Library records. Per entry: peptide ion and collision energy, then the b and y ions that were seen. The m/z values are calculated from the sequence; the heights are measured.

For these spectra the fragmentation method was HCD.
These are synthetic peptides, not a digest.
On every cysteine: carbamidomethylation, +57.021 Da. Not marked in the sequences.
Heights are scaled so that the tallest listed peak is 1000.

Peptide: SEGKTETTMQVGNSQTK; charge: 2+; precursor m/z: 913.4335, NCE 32
    (147.11,120) [y1]
    (217.08,140) [b2]
    (248.16,320) [y2]
    (274.10,80) [b3]
    (376.22,90) [y3]
    (402.20,270) [b4]
    (463.25,250) [y4]
    (503.25,350) [b5]
    (577.29,140) [y5]
    (632.29,260) [b6]
    (634.32,1000) [y6]
    (733.38,450) [y7]
    (776.89,120) [y14(2+)]
    (805.40,400) [y15(2+)]
    (834.38,80) [b8]
    (861.44,280) [y8]
    (965.42,90) [b9]
    (992.48,370) [y9]
    (1093.53,490) [y10]
    (1192.55,110) [b11]
    (1194.58,500) [y11]
    (1323.62,350) [y12]
    (1363.62,40) [b13]
    (1424.67,610) [y13]

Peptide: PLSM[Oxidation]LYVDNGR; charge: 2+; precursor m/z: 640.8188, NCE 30
    (175.12,200) [y1]
    (211.14,670) [b2]
    (232.14,40) [y2]
    (298.18,260) [b3]
    (346.18,520) [y3]
    (445.21,250) [b4]
    (461.21,310) [y4]
    (492.23,60) [y8(2+)]
    (535.75,60) [y9(2+)]
    (558.30,140) [b5]
    (560.28,540) [y5]
    (721.36,90) [b6]
    (723.34,880) [y6]
    (820.43,50) [b7]
    (836.43,550) [y7]
    (935.45,70) [b8]
    (983.46,140) [y8]
    (1070.49,1000) [y9]
    (1183.58,140) [y10]

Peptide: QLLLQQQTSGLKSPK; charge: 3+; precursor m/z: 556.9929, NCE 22
    (242.15,150) [b2]
    (244.17,10) [y2]
    (331.20,20) [y3]
    (355.23,70) [b3]
    (358.72,30) [y7(2+)]
    (409.24,40) [y8(2+)]
    (473.27,100) [y9(2+)]
    (537.30,510) [y10(2+)]
    (596.38,10) [b5]
    (601.33,1000) [y11(2+)]
    (629.40,20) [y6]
    (657.87,640) [y12(2+)]
    (714.41,560) [y13(2+)]
    (716.43,30) [y7]
    (770.96,50) [y14(2+)]
    (817.48,40) [y8]

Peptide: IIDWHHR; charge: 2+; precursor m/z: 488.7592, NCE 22
    (175.12,165) [y1]
    (227.18,176) [b2]
    (312.18,132) [y2]
    (318.16,143) [y4(2+)]
    (342.20,165) [b3]
    (375.68,472) [y5(2+)]
    (432.22,527) [y6(2+)]
    (449.24,132) [y3]
    (635.32,231) [y4]
    (665.34,55) [b5]
    (750.34,1000) [y5]
    (802.40,66) [b6]
    (863.43,121) [y6]